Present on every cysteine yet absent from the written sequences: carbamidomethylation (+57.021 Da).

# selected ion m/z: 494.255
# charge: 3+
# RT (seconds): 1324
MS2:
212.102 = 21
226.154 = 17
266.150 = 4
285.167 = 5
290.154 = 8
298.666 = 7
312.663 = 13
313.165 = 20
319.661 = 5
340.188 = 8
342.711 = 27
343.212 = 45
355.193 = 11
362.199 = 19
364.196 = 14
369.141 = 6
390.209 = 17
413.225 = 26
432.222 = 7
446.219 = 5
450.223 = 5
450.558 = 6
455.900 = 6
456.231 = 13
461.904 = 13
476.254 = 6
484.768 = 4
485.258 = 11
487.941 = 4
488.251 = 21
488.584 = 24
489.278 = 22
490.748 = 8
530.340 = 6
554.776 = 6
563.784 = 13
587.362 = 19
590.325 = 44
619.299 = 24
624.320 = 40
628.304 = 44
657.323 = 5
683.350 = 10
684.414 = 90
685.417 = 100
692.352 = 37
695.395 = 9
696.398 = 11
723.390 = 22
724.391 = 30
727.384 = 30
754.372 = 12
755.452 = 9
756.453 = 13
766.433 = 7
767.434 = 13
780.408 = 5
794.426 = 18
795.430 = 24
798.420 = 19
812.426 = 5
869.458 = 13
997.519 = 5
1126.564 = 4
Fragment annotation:
m/z 590.325: y5
m/z 628.304: y11^2
m/z 692.352: y12^2
m/z 727.384: y6
m/z 488.584: prec-17^3
m/z 619.299: y11-18^2
m/z 489.278: y4
m/z 488.251: prec-18^3
m/z 798.420: y7
m/z 390.209: y3
m/z 226.154: b2
m/z 364.196: y6^2
m/z 869.458: y8
m/z 461.904: y12^3
m/z 563.784: y10^2
m/z 754.372: b7
m/z 683.350: y12-18^2
m/z 490.748: y9-17^2
m/z 554.776: y10-18^2
m/z 446.219: b8^2
m/z 780.408: y7-18
m/z 997.519: y9
m/z 285.167: y2-18
m/z 1126.564: y10
Ranking:
* PKEEQAAHTVSQR: 99%
Modified residues: none
Calculated monoisotopic mass: 1479.7430 Da
Matched intensity: 37%
Bond coverage: 10 of 12
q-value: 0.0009
Neutral mass: 1479.743 Da
Order not shown by the fragments: S11-R13

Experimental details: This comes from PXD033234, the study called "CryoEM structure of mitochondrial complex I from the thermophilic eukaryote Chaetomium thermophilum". This sample is of Thermochaetoides thermophila origin. Mitochondrial complex I was purified from the thermophilic fungus Chaetomium thermophilum for a cryo-EM structure study. A single proteomic run checks the protein composition of the purified complex. Experimental condition: material: purified mitochondrial complex I. Proteins were subjected to digestion with trypsin. MS instrument: Orbitrap Fusion Lumos | fragmentation: HCD.